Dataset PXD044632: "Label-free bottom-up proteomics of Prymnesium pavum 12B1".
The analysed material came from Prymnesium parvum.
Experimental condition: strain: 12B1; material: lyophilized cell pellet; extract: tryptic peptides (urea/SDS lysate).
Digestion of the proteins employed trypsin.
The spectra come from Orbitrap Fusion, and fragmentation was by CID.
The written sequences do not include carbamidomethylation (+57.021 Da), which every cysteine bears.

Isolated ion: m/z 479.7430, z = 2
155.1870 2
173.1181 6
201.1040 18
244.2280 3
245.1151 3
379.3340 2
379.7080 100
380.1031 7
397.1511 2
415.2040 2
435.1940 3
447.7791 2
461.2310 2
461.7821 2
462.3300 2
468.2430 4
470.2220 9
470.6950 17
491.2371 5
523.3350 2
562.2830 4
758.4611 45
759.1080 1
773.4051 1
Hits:
1) AEPVAGEGTK, 0.90
PTMs: none
Elemental formula: C40H67N11O16
Theoretical neutral mass: 957.4767 Da
Share of listed intensity explained: 46%
Bond coverage: 3 of 9
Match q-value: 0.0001
Source protein: alanine--glyoxylate transaminase (AB1Y20_022854, A0AB34JE10)
Protein's organism: Prymnesium parvum
Precursor neutral mass: 957.471 Da
Order not fixed by the main ion series: A1-E2, P3-V4, G6-K10
Peaks accounted for: 379.7080 = y8^2; 468.2430 = b5; 491.2371 = y5; 562.2830 = y6